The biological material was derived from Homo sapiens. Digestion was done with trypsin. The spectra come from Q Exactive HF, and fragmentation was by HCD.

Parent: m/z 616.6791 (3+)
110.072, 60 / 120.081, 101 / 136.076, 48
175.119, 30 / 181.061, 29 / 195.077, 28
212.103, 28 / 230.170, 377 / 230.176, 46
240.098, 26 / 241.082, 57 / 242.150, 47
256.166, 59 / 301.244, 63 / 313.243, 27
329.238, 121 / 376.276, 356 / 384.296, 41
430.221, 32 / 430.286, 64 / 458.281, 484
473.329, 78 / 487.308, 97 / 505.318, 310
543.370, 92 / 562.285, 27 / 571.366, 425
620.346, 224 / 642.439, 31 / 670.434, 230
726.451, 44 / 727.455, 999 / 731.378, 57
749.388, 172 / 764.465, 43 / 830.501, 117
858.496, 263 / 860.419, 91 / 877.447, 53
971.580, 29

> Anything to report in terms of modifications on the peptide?
Yes, a TMT 6/10/11-plex tag on the N-terminus and a TMT 6/10/11-plex tag on K12.

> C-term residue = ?
K (lysine).

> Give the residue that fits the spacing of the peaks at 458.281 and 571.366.
The distance between the peaks is 113.085, which fits the residue mass of leucine or isoleucine (L/I), 113.084.

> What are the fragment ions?
376.276 -> y1+; 505.318 -> y2+; 620.346 -> y3+; 749.388 -> y4+; 877.447 -> y5+; 329.238 -> b1+; 458.281 -> b2+; 571.366 -> b3+; 670.434 -> b4+; 727.455 -> b5+; 858.496 -> b6+; 971.580 -> b7+; 487.308 -> y2-H2O+; 731.378 -> y4-H2O+; 860.419 -> y5-NH3+; 430.221 -> y5-H2O++; 301.244 -> a1+; 430.286 -> a2+; 543.370 -> a3+; 642.439 -> a4+; 830.501 -> a6+; 242.150 -> LQ internal; 230.170 -> intact tag

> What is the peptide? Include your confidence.
  [+229.1629]-VEIVGMLQEDEK[+229.1629] - almost certain

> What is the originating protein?
Serine/threonine-protein phosphatase 4 regulatory subunit 3A (PPP4R3A, Q6IN85), residues 298 to 309.

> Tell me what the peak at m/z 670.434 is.
The ion b4+ gives the peak at m/z 670.434; it corresponds to the first 4 residues (VEIV), charge 1+.

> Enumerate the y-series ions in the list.
y1, y2, y3, y4 and y5.

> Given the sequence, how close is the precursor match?
theoretical_mz=616.6778; error=+2.1 ppm.